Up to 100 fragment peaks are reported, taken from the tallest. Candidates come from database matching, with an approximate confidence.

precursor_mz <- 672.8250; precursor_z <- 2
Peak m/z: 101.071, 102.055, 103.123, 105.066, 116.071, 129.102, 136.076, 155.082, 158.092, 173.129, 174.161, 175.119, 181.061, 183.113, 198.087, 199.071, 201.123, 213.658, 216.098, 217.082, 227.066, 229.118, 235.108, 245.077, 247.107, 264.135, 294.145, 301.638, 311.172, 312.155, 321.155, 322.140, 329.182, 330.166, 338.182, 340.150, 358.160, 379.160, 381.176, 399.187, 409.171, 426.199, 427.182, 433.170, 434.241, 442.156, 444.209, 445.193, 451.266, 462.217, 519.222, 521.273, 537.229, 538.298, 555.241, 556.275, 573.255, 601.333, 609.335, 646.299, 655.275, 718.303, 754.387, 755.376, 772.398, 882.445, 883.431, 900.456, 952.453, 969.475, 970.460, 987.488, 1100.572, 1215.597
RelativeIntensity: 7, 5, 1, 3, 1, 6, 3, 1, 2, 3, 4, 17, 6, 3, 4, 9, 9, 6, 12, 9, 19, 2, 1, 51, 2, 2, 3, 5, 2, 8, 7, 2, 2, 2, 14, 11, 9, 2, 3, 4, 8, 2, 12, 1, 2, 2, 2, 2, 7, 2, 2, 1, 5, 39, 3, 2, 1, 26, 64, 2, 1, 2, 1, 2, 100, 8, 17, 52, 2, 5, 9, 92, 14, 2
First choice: EDLSQYASLYR 99%
Molecular formula: C59H89N15O21; Cleavages seen: 10 of 10; Source protein: Biglycan (bgn, Q9IB75); Position in protein: 247-257; Order not shown by the fragments: none
Identified fragments: imm(Q) 101.07; a1 102.06; imm(Y) 136.08; y1-NH3 158.09; internal LS-CO 173.13; y1 175.12; internal LS-H2O 183.11; internal SQ-H2O 198.09; internal LS 201.12; internal SQ 216.10; a2 217.08; b2-H2O 227.07; internal DL 229.12; internal YA 235.11; b2 245.08; internal LSQ-H2O 311.17; y2-NH3 321.16; internal YAS 322.14; internal LSQ 329.18; a3 330.17; y2 338.18; b3-H2O 340.15; b3 358.16; internal SQY 379.16; b4-H2O 427.18; y3-NH3 434.24; internal DLSQ 444.21; b4 445.19; y3 451.27; y4-NH3 521.27; y4 538.30; b5-H2O 555.24; b5 573.26; y5 609.34; b6-H2O 718.30; y6-H2O 754.39; y6-NH3 755.38; y6 772.40; y7-H2O 882.45; y7-NH3 883.43; y7 900.46; y8-H2O 969.48; y8-NH3 970.46; y8 987.49; y9 1100.57; y10 1215.60

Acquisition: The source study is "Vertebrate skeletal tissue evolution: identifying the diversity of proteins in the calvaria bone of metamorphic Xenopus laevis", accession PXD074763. Organism: Xenopus laevis. Recorded for this sample: material: calvaria bone (frontoparietal); time: stage NF60 (metamorphic tadpole). The proteins had been digested by trypsin. Instrument of acquisition: Q Exactive HF-X. Fragment m/z values are singly charged equivalents where a charge could be assigned, and as recorded otherwise.